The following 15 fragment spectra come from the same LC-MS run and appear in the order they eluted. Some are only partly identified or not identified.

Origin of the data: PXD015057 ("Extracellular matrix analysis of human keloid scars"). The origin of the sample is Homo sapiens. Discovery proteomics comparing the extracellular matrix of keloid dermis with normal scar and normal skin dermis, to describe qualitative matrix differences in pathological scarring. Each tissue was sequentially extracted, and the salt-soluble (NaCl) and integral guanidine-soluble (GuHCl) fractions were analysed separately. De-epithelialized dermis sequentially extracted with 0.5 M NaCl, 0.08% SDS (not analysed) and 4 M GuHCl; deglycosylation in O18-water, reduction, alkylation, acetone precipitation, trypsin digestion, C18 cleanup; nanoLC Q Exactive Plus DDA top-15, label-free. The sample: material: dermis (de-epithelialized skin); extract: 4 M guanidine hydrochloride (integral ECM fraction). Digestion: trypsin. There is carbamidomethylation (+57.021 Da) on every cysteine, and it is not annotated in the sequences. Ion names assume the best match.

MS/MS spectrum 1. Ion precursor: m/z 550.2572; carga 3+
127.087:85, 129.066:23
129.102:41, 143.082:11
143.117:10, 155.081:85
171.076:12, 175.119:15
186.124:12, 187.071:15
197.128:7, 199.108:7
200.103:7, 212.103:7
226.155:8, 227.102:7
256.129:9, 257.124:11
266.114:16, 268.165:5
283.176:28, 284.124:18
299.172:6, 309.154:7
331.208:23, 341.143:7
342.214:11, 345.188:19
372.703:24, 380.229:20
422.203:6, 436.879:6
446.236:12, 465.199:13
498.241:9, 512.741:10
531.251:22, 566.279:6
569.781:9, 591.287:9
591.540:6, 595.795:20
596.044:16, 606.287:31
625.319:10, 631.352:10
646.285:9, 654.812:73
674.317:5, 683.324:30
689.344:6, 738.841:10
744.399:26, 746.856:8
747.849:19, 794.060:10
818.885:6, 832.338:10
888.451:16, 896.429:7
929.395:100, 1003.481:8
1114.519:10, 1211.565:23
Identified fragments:
175.119: y1
345.188: y3
531.251: y5
646.285: y6
832.338: y8
929.395: y9
465.199: y9^2
1114.519: y11
1211.565: y12
606.287: y12^2
654.812: y13^2
683.324: y14^2
747.849: y15^2
155.081: b2
284.124: b3
341.143: b4
1003.481: b11
257.124: y5-H2O^2
674.317: y14-H2O^2
738.841: y15-H2O^2
266.114: b3-H2O
127.087: a2
256.129: a3
143.082: internal P[Oxidation]G-CO
171.076: internal P[Oxidation]G
186.124: internal GK
187.071: internal EG
199.108: internal PE-CO
226.155: internal KP
227.102: internal PE
283.176: internal PGK
309.154: internal GPPG
380.229: internal PPGK
Best match: GPEGPPGKPGEDGEP[Oxidation]GR (prob. 0.75)
Measured neutral mass: 1647.750 Da

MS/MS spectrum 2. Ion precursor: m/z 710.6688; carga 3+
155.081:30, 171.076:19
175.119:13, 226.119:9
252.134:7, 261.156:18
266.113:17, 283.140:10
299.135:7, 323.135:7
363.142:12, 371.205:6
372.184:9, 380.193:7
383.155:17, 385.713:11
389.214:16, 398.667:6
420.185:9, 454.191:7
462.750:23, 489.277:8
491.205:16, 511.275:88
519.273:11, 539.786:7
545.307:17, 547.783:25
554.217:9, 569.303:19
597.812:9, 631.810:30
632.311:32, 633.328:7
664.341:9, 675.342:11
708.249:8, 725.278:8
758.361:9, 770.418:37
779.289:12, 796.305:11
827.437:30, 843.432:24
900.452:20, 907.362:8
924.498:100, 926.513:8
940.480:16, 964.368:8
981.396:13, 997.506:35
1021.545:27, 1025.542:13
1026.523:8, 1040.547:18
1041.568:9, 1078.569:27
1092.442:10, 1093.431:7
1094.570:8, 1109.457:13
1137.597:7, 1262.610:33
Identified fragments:
261.156: y3
389.214: y4
545.307: y6
770.418: y8
385.713: y8^2
827.437: y9
924.498: y10
462.750: y10^2
1021.545: y11
511.275: y11^2
1078.569: y12
539.786: y12^2
299.135: b4
1109.457: b13
371.205: y4-H2O
372.184: y4-NH3
779.289: b9-NH3
907.362: b11-NH3
1092.442: b13-NH3
155.081: internal GP
171.076: internal P[Oxidation]G
226.119: internal PQ
252.134: internal GPP
283.140: internal QGP
380.193: internal QGPP
383.155: internal P[Oxidation]GPD
Best match: GAP[Oxidation]GPDGNNGAQGPPGPQGVQGGK (prob. 0.25); or GAPGP[Oxidation]DGNNGAQGPPGPQGVQGGK (prob. 0.10)
Measured neutral mass: 2128.985 Da

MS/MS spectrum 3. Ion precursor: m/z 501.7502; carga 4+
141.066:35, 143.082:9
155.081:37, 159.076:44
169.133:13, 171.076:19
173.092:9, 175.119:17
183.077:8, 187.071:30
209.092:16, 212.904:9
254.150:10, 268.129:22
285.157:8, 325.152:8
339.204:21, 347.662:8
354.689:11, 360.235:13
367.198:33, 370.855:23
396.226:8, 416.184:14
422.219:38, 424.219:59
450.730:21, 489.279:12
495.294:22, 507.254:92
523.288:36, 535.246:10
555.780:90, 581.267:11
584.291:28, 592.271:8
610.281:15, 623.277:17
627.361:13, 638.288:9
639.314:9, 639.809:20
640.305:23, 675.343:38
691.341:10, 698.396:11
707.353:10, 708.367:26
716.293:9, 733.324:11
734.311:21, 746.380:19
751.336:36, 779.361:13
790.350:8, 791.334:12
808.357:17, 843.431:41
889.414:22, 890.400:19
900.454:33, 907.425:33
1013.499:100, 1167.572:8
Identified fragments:
175.119: y1
360.235: y3
489.279: y4
675.343: y6
746.380: y7
843.431: y8
422.219: y8^2
900.454: y9
450.730: y9^2
1013.499: y10
507.254: y10^2
555.780: y11^2
370.855: y11^3
1167.572: y12
584.291: y12^2
187.071: b2
610.281: b7
639.314: y13-H2O^2
639.809: y13-NH3^2
535.246: b6-H2O
592.271: b7-H2O
691.341: b8-H2O
159.076: a2
143.082: internal P[Oxidation]G-CO
155.081: internal GP
171.076: internal P[Oxidation]G
254.150: internal GPV
268.129: internal P[Oxidation]GP
285.157: internal GVQ
325.152: internal GPP[Oxidation]G
367.198: internal P[Oxidation]GPV
424.219: internal P[Oxidation]GPVG
523.288: internal P[Oxidation]GPVGV
640.305: y13-NH3^2+i
Best match: GEP[Oxidation]GPVGVQGPP[Oxidation]GPAGEEGKR (prob. 0.70); or GEPGP[Oxidation]VGVQGPP[Oxidation]GPAGEEGKR (prob. 0.05)
Measured neutral mass: 2002.972 Da

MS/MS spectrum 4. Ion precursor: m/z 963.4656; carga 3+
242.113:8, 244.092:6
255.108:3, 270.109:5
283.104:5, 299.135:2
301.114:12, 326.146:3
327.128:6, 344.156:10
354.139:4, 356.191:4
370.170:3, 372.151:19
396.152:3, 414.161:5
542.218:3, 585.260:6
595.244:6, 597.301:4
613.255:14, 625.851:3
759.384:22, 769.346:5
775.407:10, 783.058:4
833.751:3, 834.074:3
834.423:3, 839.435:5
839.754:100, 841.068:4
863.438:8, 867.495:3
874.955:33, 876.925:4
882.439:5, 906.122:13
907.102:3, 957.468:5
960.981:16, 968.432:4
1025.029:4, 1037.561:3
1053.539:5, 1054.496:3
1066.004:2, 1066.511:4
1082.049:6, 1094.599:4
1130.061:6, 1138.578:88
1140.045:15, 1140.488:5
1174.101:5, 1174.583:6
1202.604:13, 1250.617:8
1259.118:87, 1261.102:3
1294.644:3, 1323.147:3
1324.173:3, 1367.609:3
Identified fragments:
1037.561: y11
1094.599: y12
625.851: y13^2
775.407: y16^2
839.435: y18^2
874.955: y19^2
960.981: y21^2
1025.029: y22^2
1053.539: y23^2
1082.049: y24^2
1138.578: y25^2
1174.101: y26^2
1202.604: y27^2
1259.118: y28^2
1294.644: y29^2
1323.147: y30^2
882.439: y30^3
906.122: y31^3
244.092: b3
301.114: b4
372.151: b5
542.218: b7
613.255: b8
968.432: b12
1140.488: b14
1130.061: y25-NH3^2
1250.617: y28-NH3^2
283.104: b4-H2O
354.139: b5-H2O
595.244: b8-H2O
344.156: a5
585.260: a8
957.468: precursor-H2O^3
242.113: internal GAP[Oxidation]
299.135: internal GAP[Oxidation]G
356.191: internal P[Oxidation]GGK
Best match: GDAGAP[Oxidation]GAP[Oxidation]GGKGDAGAP[Oxidation]GERGPP[Oxidation]GLAGAP[Oxidation]GLR (prob. 0.65)
Measured neutral mass: 2887.375 Da

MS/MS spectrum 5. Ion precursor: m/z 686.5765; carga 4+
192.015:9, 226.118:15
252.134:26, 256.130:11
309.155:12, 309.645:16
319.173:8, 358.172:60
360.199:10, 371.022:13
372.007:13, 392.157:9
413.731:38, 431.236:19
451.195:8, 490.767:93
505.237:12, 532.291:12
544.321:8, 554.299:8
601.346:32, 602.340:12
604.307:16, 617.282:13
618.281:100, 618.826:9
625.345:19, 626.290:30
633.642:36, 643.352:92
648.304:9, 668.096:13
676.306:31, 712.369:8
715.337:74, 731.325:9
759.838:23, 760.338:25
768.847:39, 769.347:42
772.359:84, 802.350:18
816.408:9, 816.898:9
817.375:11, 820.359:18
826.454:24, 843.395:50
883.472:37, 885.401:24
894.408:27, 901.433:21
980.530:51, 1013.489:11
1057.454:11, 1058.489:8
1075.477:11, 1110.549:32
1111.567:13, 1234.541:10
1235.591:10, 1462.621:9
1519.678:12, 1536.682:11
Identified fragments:
319.173: y3
505.237: y5
618.281: y6
309.645: y6^2
715.337: y7
358.172: y7^2
772.359: y8
843.395: y9
1110.549: y12
604.307: y13^2
626.290: b14^2
1536.682: b17
768.847: b17^2
817.375: b18^2
894.408: b20^2
1234.541: b14-NH3
617.282: b14-H2O^2
731.325: b16-H2O^2
759.838: b17-H2O^2
760.338: b17-NH3^2
885.401: b20-H2O^2
226.118: internal AGP
252.134: internal GPP
309.155: internal GPPG
769.347: b17^2+i
Best match: QGPSGASGERGPP[Oxidation]GPMGPPGLAGPP[Oxidation]GESGR (prob. 0.35)
Measured neutral mass: 2742.277 Da

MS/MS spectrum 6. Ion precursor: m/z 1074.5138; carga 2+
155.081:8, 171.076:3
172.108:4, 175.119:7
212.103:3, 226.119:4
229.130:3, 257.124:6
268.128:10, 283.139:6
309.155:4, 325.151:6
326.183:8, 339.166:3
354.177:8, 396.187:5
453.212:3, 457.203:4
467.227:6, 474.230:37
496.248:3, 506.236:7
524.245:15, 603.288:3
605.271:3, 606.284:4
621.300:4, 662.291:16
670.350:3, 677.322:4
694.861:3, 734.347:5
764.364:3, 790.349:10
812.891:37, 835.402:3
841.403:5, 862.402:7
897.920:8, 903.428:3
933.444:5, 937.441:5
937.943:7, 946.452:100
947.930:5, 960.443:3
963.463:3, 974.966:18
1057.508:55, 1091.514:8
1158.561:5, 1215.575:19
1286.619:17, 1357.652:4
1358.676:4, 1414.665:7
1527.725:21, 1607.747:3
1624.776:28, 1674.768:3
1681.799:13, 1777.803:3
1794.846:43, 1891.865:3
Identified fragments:
175.119: y1
474.230: y4
605.271: y5
662.291: y6
790.349: y7
903.428: y8
1057.508: y10
1158.561: y11
1215.575: y12
1286.619: y13
1357.652: y14
1414.665: y15
1527.725: y16
764.364: y16^2
1624.776: y17
812.891: y17^2
1681.799: y18
841.403: y18^2
1794.846: y19
897.920: y19^2
946.452: y20^2
974.966: y21^2
257.124: b4
354.177: b5
467.227: b6
524.245: b7
621.300: b8
734.347: b9
862.402: b11
933.444: b12
1091.514: b14
1358.676: b17
457.203: y4-NH3
1607.747: y17-NH3
1777.803: y19-NH3
937.441: y20-H2O^2
937.943: y20-NH3^2
506.236: b7-H2O
603.288: b8-H2O
172.108: a3
229.130: a4
326.183: a5
496.248: a7
155.081: internal GP
171.076: internal P[Oxidation]G
226.119: internal AGP
268.128: internal GPP[Oxidation]
325.151: internal GPP[Oxidation]G
339.166: internal AGPP[Oxidation]
Best match: GAAGPP[Oxidation]GPP[Oxidation]GAAGTPGLQGMP[Oxidation]GER (prob. 0.75)
Measured neutral mass: 2147.013 Da

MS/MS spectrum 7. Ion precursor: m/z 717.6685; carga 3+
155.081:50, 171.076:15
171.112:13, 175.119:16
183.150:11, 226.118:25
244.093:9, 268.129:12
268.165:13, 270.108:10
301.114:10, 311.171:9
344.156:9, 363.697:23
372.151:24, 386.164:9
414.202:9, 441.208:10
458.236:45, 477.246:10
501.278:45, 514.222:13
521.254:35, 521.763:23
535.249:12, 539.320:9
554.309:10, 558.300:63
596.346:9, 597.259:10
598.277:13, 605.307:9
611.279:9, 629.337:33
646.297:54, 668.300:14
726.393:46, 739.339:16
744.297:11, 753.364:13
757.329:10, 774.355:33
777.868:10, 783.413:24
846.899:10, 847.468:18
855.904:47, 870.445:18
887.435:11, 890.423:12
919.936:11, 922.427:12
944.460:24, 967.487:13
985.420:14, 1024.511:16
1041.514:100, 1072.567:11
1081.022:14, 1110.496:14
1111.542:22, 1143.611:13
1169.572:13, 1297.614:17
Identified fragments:
175.119: y1
458.236: y4
646.297: y6
774.355: y7
887.435: y8
944.460: y9
1041.514: y10
1169.572: y12
777.868: y16^2
890.423: y19^2
244.093: b3
301.114: b4
372.151: b5
597.259: b8
344.156: y3-NH3
441.208: y4-NH3
757.329: y7-NH3
226.118: internal GAP
268.165: internal PGL
386.164: internal P[Oxidation]GSQ
514.222: internal P[Oxidation]GSQGA
Best match: GDAGAPGAP[Oxidation]GSQGAPGLQGMPGER (prob. 0.70)
Measured neutral mass: 2149.984 Da

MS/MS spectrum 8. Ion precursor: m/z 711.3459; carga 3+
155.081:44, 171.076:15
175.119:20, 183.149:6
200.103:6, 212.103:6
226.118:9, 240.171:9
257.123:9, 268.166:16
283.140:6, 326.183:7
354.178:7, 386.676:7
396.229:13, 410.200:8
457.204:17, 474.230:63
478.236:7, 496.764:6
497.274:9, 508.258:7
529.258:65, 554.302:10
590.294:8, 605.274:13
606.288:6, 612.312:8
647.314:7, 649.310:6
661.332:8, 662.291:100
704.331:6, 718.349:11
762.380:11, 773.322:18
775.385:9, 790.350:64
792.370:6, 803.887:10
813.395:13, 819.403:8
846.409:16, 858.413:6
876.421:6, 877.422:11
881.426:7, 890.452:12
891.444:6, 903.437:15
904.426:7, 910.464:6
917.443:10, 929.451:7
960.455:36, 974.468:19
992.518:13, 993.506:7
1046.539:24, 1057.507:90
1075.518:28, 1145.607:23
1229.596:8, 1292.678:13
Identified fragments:
175.119: y1
474.230: y4
605.274: y5
662.291: y6
790.350: y7
903.437: y8
960.455: y9
1057.507: y10
529.258: y10^2
200.103: b3
257.123: b4
354.178: b5
718.349: b9
846.409: b11
917.443: b12
974.468: b13
1075.518: b14
1229.596: b16
457.204: y4-NH3
773.322: y7-NH3
386.676: y7-H2O^2
803.887: y17-H2O^2
929.451: y20-H2O^2
326.183: a5
155.081: internal GP
171.076: internal P[Oxidation]G
226.118: internal AGP
268.166: internal PGL
410.200: internal PP[Oxidation]GAA
Best match: GAAGPPGPP[Oxidation]GAAGTPGLQGMP[Oxidation]GER (prob. 0.55); or GAAGPP[Oxidation]GPPGAAGTPGLQGMP[Oxidation]GER (prob. 0.15)
Measured neutral mass: 2131.016 Da

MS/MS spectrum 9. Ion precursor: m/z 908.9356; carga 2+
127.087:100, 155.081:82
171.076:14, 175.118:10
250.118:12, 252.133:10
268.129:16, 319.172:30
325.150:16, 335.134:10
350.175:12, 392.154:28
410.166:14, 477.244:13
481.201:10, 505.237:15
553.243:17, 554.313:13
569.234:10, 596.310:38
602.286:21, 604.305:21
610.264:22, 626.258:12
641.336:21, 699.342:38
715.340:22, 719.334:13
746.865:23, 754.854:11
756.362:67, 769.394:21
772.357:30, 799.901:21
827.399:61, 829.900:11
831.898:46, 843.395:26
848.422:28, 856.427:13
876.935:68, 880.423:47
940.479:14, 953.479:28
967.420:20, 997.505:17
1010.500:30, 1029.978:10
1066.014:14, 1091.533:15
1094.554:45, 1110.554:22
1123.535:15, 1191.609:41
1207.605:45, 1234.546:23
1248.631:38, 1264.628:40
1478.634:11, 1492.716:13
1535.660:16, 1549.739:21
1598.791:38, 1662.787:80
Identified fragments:
175.118: y1
319.172: y3
505.237: y5
602.286: y6
699.342: y7
756.362: y8
827.399: y9
940.479: y10
997.505: y11
1110.554: y12
1207.605: y13
604.305: y13^2
1264.628: y14
1492.716: y16
746.865: y16^2
1549.739: y17
1662.787: y18
831.898: y18^2
880.423: y19^2
155.081: b2
268.129: b3
325.150: b4
553.243: b6
610.264: b7
250.118: b3-H2O
127.087: a2
171.076: internal P[Oxidation]G
252.133: internal GPP
Best match: GPP[Oxidation]GPMGPP[Oxidation]GLAGPPGESGR (prob. 0.60); or GPP[Oxidation]GPMGP[Oxidation]PGLAGPPGESGR (prob. 0.05)
Measured neutral mass: 1815.857 Da

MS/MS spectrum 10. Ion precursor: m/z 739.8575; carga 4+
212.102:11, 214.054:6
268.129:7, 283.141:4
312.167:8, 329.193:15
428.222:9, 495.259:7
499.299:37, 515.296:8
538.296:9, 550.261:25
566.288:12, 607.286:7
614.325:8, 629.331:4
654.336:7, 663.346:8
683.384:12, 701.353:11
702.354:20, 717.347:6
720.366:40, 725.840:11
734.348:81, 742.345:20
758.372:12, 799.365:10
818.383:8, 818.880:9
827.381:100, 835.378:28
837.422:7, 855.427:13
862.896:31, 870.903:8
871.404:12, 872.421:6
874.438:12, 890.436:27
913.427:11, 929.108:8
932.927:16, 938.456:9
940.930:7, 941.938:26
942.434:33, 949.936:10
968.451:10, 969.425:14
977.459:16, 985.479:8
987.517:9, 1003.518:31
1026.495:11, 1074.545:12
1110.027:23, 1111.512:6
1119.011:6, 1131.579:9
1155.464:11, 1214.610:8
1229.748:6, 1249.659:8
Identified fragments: no ion series assigned
Best match: no peptide assigned
Measured neutral mass: 2955.401 Da

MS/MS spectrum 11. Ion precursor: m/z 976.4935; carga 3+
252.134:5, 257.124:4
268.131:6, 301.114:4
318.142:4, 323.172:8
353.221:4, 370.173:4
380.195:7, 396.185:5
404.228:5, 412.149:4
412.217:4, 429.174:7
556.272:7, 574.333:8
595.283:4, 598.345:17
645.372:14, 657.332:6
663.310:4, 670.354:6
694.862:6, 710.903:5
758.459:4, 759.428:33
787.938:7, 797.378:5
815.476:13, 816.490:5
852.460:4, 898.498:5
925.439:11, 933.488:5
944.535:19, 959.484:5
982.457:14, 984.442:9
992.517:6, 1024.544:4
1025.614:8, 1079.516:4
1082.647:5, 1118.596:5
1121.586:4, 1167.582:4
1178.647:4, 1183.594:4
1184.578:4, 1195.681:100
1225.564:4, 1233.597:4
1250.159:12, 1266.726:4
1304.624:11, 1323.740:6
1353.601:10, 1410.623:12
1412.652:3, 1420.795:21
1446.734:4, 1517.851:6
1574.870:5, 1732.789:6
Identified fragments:
404.228: y4
574.333: y6
645.372: y7
758.459: y8
815.476: y9
1025.614: y11
1082.647: y12
1195.681: y13
598.345: y13^2
1266.726: y14
1323.740: y15
1420.795: y16
710.903: y16^2
1517.851: y17
759.428: y17^2
1574.870: y18
787.938: y18^2
1250.159: y28^2
301.114: b4
429.174: b5
984.442: b11
1225.564: b14
1353.601: b15
1410.623: b16
1732.789: b20
1178.647: y13-NH3
412.149: b5-NH3
1304.624: b30-NH3^2
252.134: internal GPP
257.124: internal AGQ
268.131: internal P[Oxidation]GP
323.172: internal PPGA
370.173: internal P[Oxidation]GAQ
380.195: internal QGPP
412.217: internal PGEK
556.272: internal PGEKGS
Best match: GDAGQPGEKGSP[Oxidation]GAQGPPGAP[Oxidation]GPLGIAGITGAR (prob. 0.70)
Measured neutral mass: 2926.459 Da

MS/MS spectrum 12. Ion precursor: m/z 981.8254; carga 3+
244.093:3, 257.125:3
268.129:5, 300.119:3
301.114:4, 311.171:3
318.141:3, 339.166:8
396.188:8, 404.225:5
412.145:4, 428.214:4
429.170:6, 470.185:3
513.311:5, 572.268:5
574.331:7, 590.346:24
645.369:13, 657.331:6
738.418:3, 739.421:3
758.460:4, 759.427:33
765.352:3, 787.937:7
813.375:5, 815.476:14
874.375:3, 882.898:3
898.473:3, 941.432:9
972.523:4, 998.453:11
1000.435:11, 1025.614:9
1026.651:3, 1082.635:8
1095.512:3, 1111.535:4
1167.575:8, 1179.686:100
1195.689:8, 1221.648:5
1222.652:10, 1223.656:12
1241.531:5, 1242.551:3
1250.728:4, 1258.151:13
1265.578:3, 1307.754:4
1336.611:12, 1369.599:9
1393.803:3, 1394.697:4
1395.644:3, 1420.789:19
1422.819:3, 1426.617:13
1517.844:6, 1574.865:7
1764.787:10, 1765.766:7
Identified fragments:
404.225: y4
574.331: y6
645.369: y7
758.460: y8
815.476: y9
1025.614: y11
513.311: y11^2
1082.635: y12
1179.686: y13
590.346: y13^2
1250.728: y14
1307.754: y15
1420.789: y16
1517.844: y17
759.427: y17^2
1574.865: y18
787.937: y18^2
972.523: y22^2
1258.151: y28^2
244.093: b3
301.114: b4
429.170: b5
1000.435: b11
1241.531: b14
1369.599: b15
1426.617: b16
1764.787: b20
882.898: b20^2
412.145: b5-NH3
874.375: b20-NH3^2
257.125: internal AGQ
268.129: internal GPP[Oxidation]
300.119: internal P[Oxidation]GE
339.166: internal PP[Oxidation]GA
396.188: internal QGPP[Oxidation]
428.214: internal P[Oxidation]GEK
572.268: internal P[Oxidation]GEKGS
Best match: GDAGQP[Oxidation]GEKGSP[Oxidation]GAQGPP[Oxidation]GAPGPLGIAGITGAR (prob. 0.70)
Measured neutral mass: 2942.454 Da

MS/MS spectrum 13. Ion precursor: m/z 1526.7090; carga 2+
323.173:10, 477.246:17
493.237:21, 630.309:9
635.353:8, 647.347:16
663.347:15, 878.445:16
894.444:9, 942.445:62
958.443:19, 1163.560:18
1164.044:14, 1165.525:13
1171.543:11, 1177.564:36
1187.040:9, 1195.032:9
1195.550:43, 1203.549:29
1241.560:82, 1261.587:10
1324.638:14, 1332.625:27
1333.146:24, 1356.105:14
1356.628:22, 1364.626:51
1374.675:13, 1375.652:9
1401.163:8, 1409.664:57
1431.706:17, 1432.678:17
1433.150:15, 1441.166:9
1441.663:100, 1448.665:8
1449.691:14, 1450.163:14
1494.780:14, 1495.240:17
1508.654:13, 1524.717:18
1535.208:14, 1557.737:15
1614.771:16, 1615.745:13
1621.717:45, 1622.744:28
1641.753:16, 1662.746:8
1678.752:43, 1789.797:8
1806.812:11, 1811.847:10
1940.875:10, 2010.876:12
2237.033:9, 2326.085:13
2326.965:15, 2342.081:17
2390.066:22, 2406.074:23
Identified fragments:
630.309: y6
942.445: y10
1241.560: y13
1621.717: y17
1678.752: y18
1806.812: y19
2010.876: y21
2390.066: y25
1195.550: y25^2
1356.628: y29^2
1441.663: y31^2
663.347: b8
1374.675: b15
1431.706: b16
1811.847: b20
878.445: y10-CH4SO
1177.564: y13-CH4SO
1557.737: y17-CH4SO
1789.797: y19-NH3
2326.085: y25-CH4SO
1187.040: y25-NH3^2
1324.638: y29-CH4SO^2
1409.664: y31-CH4SO^2
1432.678: y31-H2O^2
1433.150: y31-NH3^2
323.173: b4-H2O
2406.074: b27-NH3
635.353: a8
477.246: internal PPGAPG
493.237: internal P[Oxidation]GPPGA
Best match: GLP[Oxidation]GPPGAPGPQGFQGPPGEP[Oxidation]GEPGASGPM[Oxidation]GPR (prob. 0.25); or GLPGPP[Oxidation]GAPGPQGFQGPPGEP[Oxidation]GEPGASGPM[Oxidation]GPR (prob. 0.05)
Measured neutral mass: 3051.403 Da

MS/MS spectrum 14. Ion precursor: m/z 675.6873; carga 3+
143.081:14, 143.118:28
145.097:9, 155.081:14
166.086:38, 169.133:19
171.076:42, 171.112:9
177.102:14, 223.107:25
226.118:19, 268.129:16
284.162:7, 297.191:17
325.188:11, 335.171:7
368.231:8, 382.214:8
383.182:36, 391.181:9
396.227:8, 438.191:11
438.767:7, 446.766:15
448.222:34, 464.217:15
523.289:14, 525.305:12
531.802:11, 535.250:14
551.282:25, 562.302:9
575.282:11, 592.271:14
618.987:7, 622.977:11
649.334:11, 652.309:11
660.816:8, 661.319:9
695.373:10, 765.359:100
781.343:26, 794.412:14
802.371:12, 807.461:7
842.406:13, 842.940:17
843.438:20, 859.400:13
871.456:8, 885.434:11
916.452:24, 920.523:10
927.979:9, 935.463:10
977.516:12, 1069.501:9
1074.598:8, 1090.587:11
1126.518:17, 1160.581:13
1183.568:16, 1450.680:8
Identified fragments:
335.171: y3
448.222: y4
652.309: y6
765.359: y7
383.182: y7^2
935.463: y9
794.412: y16^2
842.940: y17^2
871.456: y18^2
927.979: y19^2
618.987: y19^3
171.112: b2
284.162: b3
551.282: b6
1090.587: b12
143.118: a2
523.289: a6
268.129: internal P[Oxidation]GP
843.438: y17^2+i
Best match: GLP[Oxidation]GPP[Oxidation]GIKGP[Oxidation]AGIP[Oxidation]GFP[Oxidation]GMK (prob. 0.60); or GLP[Oxidation]GP[Oxidation]P[Oxidation]GIKGPAGIP[Oxidation]GFP[Oxidation]GMK (prob. 0.15)
Measured neutral mass: 2024.040 Da

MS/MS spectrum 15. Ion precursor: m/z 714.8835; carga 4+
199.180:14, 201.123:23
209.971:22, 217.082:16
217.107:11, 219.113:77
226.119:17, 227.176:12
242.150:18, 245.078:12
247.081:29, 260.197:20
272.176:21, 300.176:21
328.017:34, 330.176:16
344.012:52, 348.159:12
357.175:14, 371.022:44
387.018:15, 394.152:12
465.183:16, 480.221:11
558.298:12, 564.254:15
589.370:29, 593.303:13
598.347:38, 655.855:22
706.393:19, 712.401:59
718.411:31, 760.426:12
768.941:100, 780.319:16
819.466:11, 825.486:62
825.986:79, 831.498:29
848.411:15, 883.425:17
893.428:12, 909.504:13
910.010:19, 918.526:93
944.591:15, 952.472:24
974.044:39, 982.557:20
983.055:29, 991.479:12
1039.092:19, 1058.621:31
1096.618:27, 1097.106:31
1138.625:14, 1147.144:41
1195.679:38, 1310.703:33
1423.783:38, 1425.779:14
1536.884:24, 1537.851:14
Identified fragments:
260.197: y2
589.370: y5
718.411: y6
831.498: y7
944.591: y8
1058.621: y9
1195.679: y10
598.347: y10^2
1310.703: y11
655.855: y11^2
1423.783: y12
712.401: y12^2
1536.884: y13
768.941: y13^2
825.486: y14^2
918.526: y15^2
982.557: y16^2
1039.092: y17^2
1096.618: y18^2
1147.144: y19^2
219.113: b2
348.159: b3
760.426: y13-NH3^2
909.504: y15-H2O^2
910.010: y15-NH3^2
974.044: y16-NH3^2
1138.625: y19-NH3^2
199.180: internal LI-CO
201.123: internal VT
217.082: internal TD
227.176: internal LI
242.150: internal LQ
330.176: internal NSK
357.175: internal DLQ
480.221: internal LDHN
825.986: y14^2+i
983.055: y16^2+i
Best match: AFENVTDLQWLILDHNLLENSKIK picked at isotope +3 (prob. 0.55); or AFEN[Deamidated]VTDLQWLILDHNLLENSKIK picked at isotope +2 (prob. 0.45)
Source protein: Lumican (LUM, P51884)
Measured neutral mass: 2855.505 Da (M+3 peak)